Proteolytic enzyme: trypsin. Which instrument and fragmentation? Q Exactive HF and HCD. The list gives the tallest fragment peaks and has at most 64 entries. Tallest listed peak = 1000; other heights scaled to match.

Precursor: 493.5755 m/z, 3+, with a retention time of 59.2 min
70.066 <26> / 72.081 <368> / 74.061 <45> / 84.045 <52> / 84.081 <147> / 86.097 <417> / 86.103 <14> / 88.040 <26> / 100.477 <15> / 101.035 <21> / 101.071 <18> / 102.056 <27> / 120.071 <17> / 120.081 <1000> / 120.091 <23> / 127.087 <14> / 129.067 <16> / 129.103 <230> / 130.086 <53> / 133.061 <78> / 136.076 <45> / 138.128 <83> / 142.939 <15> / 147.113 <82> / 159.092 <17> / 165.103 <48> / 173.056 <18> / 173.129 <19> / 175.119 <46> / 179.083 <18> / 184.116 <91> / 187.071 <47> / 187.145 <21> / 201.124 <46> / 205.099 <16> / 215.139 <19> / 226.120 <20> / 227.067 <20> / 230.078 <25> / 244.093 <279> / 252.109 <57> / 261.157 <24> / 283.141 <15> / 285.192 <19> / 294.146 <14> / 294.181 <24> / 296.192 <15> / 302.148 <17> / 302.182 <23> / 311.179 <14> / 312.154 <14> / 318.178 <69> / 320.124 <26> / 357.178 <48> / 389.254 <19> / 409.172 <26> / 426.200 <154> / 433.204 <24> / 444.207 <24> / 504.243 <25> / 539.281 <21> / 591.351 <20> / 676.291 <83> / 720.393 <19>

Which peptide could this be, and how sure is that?
DQISIVFGDADGNK
Reliability: confident

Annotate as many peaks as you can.
- immonium V, 72.081
- y1^2, 74.061
- immonium Q-NH3, 84.045
- immonium K-NH3, 84.081
- immonium L/I, 86.097
- a1, 88.040
- immonium Q, 101.071
- immonium F, 120.081
- y1-H2O, 129.103
- y1-NH3, 130.086
- y1, 147.113
- internal-GD, 173.056
- internal-IS-CO, 173.129
- internal-DA, 187.071
- internal-IS, 201.124
- internal-FG, 205.099
- b2-NH3, 227.067
- b2, 244.093
- y2, 261.157
- y3, 318.178
- internal-FGD, 320.124
- b3, 357.178
- b4-H2O, 426.200
- y4, 433.204
- b4, 444.207
- y5, 504.243
- b5-H2O, 539.281
- y7, 676.291

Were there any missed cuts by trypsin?
Count: 0.

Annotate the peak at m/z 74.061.
m/z 74.061 is y1^2: the last residue (K), charge 2+.

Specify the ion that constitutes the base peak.
m/z: 120.081 | Ion: immonium F | Description: the immonium ion of phenylalanine

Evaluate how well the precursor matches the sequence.
Since the calculated m/z is 493.5756, the error works out to -0.1 ppm.